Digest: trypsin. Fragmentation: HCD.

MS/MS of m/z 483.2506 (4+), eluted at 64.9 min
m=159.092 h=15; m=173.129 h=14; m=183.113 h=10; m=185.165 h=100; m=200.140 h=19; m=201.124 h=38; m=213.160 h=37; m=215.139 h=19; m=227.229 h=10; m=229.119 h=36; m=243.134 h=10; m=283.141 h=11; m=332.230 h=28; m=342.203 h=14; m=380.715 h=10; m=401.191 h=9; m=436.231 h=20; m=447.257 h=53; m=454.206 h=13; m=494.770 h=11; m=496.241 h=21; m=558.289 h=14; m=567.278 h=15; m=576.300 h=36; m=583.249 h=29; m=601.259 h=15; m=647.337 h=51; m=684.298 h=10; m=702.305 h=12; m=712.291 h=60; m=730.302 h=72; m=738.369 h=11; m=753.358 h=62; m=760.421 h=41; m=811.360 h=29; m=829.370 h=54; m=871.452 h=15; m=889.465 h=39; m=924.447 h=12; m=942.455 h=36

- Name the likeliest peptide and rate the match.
  EERGEEVLVELAEN[Deamidated]GKK - high

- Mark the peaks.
  int VL-CO = 185.165 | int EV-CO = 201.124 | int VL = 213.160 | int EL-CO = 215.139 | int EV = 229.119 | int EL = 243.134 | y3 = 332.230 | int EVL = 342.203 | y7++ = 380.715 | y8-H2O++ = 436.231 | y4 = 447.257 | b4-H2O = 454.206 | y9++ = 494.770 | y5-H2O = 558.289 | y5 = 576.300 | b5-H2O = 583.249 | b5 = 601.259 | y6 = 647.337 | a6 = 702.305 | b6-H2O = 712.291 | b6 = 730.302 | y7 = 760.421 | b7-H2O = 811.360 | b7 = 829.370 | y8-H2O = 871.452 | y8 = 889.465 | b8-H2O = 924.447 | b8 = 942.455